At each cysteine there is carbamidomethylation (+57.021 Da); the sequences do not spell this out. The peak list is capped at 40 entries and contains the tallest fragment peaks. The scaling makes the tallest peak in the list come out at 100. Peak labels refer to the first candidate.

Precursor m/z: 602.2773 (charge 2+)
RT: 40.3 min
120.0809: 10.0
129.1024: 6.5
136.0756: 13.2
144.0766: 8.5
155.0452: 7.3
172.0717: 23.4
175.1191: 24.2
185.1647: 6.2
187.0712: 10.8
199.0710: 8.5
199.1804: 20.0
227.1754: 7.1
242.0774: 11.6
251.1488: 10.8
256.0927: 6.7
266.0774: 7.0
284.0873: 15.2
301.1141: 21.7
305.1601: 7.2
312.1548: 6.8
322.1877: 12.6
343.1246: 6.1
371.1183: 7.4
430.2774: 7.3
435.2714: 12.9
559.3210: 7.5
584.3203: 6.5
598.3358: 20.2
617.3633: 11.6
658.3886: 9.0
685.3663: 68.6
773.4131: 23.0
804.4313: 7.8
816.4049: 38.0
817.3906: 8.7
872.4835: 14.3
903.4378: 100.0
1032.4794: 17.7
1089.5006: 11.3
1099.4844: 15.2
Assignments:
175.1191  y1 +R
322.1877  y2 +F
435.2714  y3 +L
598.3358  y4 +Y
685.3663  y5 +S
816.4049  y6 +M
903.4378  y7 +S
1032.4794  y8 +E
1089.5006  y9 +G
172.0717  b2 +NG
301.1141  b3 +E
305.1601  y2-NH3
155.0452  b2-NH3
284.0873  b3-NH3
371.1183  b4-NH3
144.0766  a2
187.0712  int(GE)
120.0809  imm. F
136.0756  imm. Y
Leading candidate: NGESMSYLFR (confidence 0.99)
Modifications: none
Calculated mass: 1202.5390 Da
Matched intensity: 67%
Protein: Phosphoribosyl pyrophosphate synthase-associated protein 2 (PRPSAP2, O60256)
Position in protein: 354-363
Neutral mass: 1202.540 Da

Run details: The sample was obtained from Homo sapiens. Dissociation method: HCD.